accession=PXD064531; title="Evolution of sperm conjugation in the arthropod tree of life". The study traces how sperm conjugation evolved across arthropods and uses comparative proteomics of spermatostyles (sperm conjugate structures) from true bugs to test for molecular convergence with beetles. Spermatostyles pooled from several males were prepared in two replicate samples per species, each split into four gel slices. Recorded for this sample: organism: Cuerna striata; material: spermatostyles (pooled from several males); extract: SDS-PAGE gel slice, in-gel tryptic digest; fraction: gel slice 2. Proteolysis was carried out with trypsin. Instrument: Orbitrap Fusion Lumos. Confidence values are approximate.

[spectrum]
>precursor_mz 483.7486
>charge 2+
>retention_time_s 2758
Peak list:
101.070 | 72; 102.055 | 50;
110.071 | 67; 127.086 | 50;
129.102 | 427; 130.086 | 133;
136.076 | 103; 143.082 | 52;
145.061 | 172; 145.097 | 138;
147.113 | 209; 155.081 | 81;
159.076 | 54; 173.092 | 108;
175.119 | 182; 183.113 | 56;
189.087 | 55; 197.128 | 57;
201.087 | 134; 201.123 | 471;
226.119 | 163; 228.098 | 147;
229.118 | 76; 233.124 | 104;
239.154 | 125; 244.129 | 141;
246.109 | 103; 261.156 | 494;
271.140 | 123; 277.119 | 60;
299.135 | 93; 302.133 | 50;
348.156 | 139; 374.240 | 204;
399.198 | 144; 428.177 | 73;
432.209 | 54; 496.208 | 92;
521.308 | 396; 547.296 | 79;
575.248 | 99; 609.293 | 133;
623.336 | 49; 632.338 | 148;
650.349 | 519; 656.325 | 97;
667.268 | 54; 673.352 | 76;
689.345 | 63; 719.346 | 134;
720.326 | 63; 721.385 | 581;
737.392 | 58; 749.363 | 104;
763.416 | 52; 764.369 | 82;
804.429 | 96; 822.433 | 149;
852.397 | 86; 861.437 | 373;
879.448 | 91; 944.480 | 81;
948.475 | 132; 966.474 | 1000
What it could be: {"SGTAEFLNK": "high, 99%"}
Mods: none
Calculated mass: 965.4818 Da
Precursor mass error: +0.9 ppm
Backbone bonds with an ion: 8 of 8
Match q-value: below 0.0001
Protein: Heat shock protein 83 (g.21321, A0A1B6GQM9)
Residues: 172-180
Precursor neutral mass: 965.483 Da
Order not fixed by the main ion series: none
Labelled peaks: [(102.055, "imm E"), (129.102, "y1-H2O"), (130.086, "y1-NH3"), (145.061, "b2"), (145.097, "int(TA-CO)"), (147.113, "y1"), (155.081, "int(TA-H2O)"), (159.076, "int(GT)"), (173.092, "int(TA)"), (201.087, "int(AE)"), (228.098, "b3-H2O"), (244.129, "y2-NH3"), (246.109, "b3"), (261.156, "y2"), (277.119, "int(EF)"), (299.135, "b4-H2O"), (302.133, "int(TAE)"), (348.156, "int(AEF)"), (374.240, "y3"), (428.177, "b5-H2O"), (521.308, "y4"), (575.248, "b6-H2O"), (632.338, "y5-H2O"), (650.349, "y5"), (721.385, "y6"), (804.429, "y7-H2O"), (822.433, "y7"), (861.437, "y8-H2O"), (879.448, "y8")]